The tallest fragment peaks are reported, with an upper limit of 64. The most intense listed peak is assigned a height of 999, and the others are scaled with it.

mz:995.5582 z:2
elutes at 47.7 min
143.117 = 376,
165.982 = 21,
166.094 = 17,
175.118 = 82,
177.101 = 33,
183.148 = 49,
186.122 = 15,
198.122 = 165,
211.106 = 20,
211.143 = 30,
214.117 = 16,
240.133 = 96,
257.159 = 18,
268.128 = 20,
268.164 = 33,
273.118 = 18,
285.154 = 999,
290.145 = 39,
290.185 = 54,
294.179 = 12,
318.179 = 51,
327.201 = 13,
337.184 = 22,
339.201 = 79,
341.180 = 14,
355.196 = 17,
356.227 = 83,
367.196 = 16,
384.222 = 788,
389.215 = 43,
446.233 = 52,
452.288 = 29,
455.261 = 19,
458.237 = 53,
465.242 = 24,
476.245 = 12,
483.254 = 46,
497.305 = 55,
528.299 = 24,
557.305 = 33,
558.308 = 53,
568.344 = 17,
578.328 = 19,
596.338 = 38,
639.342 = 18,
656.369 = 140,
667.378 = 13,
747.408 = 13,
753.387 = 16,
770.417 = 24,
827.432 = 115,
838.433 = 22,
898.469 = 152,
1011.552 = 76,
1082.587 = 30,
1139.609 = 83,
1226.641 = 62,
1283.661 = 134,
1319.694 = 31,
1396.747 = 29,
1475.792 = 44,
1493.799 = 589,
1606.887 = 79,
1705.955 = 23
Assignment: [+57.0215]-INVLPLGSGAIAGNPLGVDR
Estimated probability: 70%
Peaks accounted for:
143.117 = 376 (a_1),
165.982 = 21 (none),
166.094 = 17 (none),
175.118 = 82 (y_1),
177.101 = 33 (none),
183.148 = 49 (int. LP-CO),
186.122 = 15 (int. NV-CO),
198.122 = 165 (none),
211.106 = 20 (none),
211.143 = 30 (int. LP),
214.117 = 16 (int. NV),
240.133 = 96 (none),
257.159 = 18 (a_2),
268.128 = 20 (b_2-NH3),
268.164 = 33 (int. PLG),
273.118 = 18 (y_2-NH3),
285.154 = 999 (b_2),
290.145 = 39 (y_2),
290.185 = 54 (none),
294.179 = 12 (none),
318.179 = 51 (none),
327.201 = 13 (int. NVL),
337.184 = 22 (none),
339.201 = 79 (none),
341.180 = 14 (none),
355.196 = 17 (int. PLGS),
356.227 = 83 (a_3),
367.196 = 16 (b_3-NH3),
384.222 = 788 (b_3),
389.215 = 43 (y_3),
446.233 = 52 (y_4),
452.288 = 29 (none),
455.261 = 19 (none),
458.237 = 53 (none),
465.242 = 24 (none),
476.245 = 12 (none),
483.254 = 46 (int. PLGSGA),
497.305 = 55 (b_4),
528.299 = 24 (none),
557.305 = 33 (none),
558.308 = 53 (none),
568.344 = 17 (none),
578.328 = 19 (none),
596.338 = 38 (none),
639.342 = 18 (y_6-NH3),
656.369 = 140 (y_6),
667.378 = 13 (none),
747.408 = 13 (y_16²⁺),
753.387 = 16 (y_7-NH3),
770.417 = 24 (y_7),
827.432 = 115 (y_8),
838.433 = 22 (none),
898.469 = 152 (y_9),
1011.552 = 76 (y_10),
1082.587 = 30 (y_11),
1139.609 = 83 (y_12),
1226.641 = 62 (y_13),
1283.661 = 134 (y_14),
1319.694 = 31 (none),
1396.747 = 29 (y_15),
1475.792 = 44 (y_16-H2O),
1493.799 = 589 (y_16),
1606.887 = 79 (y_17),
1705.955 = 23 (y_18)

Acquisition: Protease used: trypsin. Fragmentation by HCD.